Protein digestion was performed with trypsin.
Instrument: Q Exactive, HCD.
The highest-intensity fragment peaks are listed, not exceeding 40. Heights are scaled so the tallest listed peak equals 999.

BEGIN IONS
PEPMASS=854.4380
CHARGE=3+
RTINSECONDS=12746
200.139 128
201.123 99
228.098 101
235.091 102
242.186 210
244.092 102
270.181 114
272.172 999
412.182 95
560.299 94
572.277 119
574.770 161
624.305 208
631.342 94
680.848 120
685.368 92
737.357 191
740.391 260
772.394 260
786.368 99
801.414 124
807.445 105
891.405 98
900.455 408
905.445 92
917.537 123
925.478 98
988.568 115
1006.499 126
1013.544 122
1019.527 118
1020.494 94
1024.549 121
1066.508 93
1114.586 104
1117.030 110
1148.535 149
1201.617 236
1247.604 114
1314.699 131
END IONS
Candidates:
1) GAHLAADTPADQVLSTIQSLNADPR - very high, 99%
Theoretical neutral mass: 2560.2881 Da; Observed mass: 2560.292 Da; Order taken from the database: G1-T8, P9-A10, D11-Q12, N21-D23, P24-R25
Labelled peaks:
201.123: int. LS
244.092: int. DQ
272.172: y2+
412.182: int. PADQ
572.277: y5+
574.770: b12++
624.305: b13++
680.848: b14++
685.368: y6+
737.357: b8+
772.394: y7+
900.455: y8+
905.445: b10+
1013.544: y9+
1114.586: y10+
1148.535: b12+
1201.617: y11+
1247.604: b13+
1314.699: y12+